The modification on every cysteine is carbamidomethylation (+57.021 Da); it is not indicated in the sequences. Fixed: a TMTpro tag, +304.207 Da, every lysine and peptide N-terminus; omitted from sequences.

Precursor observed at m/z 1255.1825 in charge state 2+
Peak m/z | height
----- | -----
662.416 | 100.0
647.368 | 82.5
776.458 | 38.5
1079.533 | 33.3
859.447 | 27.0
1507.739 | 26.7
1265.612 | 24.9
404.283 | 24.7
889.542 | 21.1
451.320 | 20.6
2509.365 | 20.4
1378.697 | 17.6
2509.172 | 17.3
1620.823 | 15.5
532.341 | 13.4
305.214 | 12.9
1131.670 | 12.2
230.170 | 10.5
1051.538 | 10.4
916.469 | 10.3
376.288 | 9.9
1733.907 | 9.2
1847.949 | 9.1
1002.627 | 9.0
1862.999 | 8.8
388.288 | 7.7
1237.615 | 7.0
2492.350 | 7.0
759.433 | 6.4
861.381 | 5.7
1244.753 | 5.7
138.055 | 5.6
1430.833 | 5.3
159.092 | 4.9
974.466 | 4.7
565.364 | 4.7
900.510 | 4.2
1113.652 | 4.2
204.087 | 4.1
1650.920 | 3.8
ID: VQDPDGYWIEILNPNK (secure, 99%)
Calculated mass: 2508.3510 Da
Precursor mass error: -0.2 ppm
Intensity explained: 90%
Protein match: Lactoylglutathione lyase (Glo1, Q6P7Q4)
Protein's organism: Rattus norvegicus
Observed mass: 2508.350 Da
Order taken from the database: P4-D5
Labelled peaks:
* 662.42 = y3
* 647.37 = b3
* 776.46 = y4
* 1079.53 = b7
* 859.45 = b5
* 1507.74 = b10
* 1265.61 = b8
* 404.28 = b1
* 889.54 = y5
* 451.32 = y1
* 2509.37 = precursor
* 1378.70 = b9
* 1620.82 = b11
* 532.34 = b2
* 305.21 = whole tag
* 1131.67 = y7
* 1051.54 = a7
* 916.47 = b6
* 376.29 = a1
* 1733.91 = b12
* 1847.95 = b13
* 1002.63 = y6
* 1863.00 = y13
* 1237.62 = a8
* 759.43 = y4-NH3
* 1244.75 = y8
* 1430.83 = y9
* 159.09 = imm W
* 565.36 = y2
* 1113.65 = y7-H2O
* 1650.92 = y11

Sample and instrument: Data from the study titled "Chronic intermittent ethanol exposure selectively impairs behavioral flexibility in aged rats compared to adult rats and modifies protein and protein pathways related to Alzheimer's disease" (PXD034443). The sample was sourced from Rattus norvegicus. Sample details: material: hippocampus; time: young adult (8 weeks old at start); tmt mix: ethanol gavage and water gavage rats; fraction: 4. The digesting enzyme was trypsin. The instrument used was Q Exactive HF.